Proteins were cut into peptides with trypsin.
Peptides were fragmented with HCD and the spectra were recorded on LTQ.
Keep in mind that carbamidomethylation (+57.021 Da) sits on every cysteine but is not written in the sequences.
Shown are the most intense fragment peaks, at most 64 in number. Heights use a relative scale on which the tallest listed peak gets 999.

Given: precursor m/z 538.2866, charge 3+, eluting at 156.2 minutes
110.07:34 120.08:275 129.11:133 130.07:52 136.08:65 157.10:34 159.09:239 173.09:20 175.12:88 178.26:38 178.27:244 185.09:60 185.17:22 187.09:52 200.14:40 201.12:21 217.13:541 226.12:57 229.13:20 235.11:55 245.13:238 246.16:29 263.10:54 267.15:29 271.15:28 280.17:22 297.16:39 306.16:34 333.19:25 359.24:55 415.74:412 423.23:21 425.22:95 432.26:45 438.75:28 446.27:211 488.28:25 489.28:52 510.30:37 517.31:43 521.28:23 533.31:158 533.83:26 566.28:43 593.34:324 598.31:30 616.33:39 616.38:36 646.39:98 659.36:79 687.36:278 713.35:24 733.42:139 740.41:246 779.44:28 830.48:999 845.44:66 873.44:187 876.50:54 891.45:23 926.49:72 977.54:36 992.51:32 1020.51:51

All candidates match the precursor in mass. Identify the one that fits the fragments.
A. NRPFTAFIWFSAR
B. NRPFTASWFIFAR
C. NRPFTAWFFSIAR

Answer: C (NRPFTAWFFSIAR).

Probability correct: 0.99
Marked peaks: 120.08 -> immonium F | 159.09 -> immonium W | 175.12 -> y1 | 229.13 -> y2-NH3 | 246.16 -> y2 | 271.15 -> b2 | 359.24 -> y3 | 446.27 -> y4 | 593.34 -> y5 | 598.31 -> b5-H2O | 616.33 -> b5 | 659.36 -> a6 | 687.36 -> b6 | 740.41 -> y6 | 845.44 -> a7 | 873.44 -> b7 | 926.49 -> y7 | 992.51 -> a8 | 1020.51 -> b8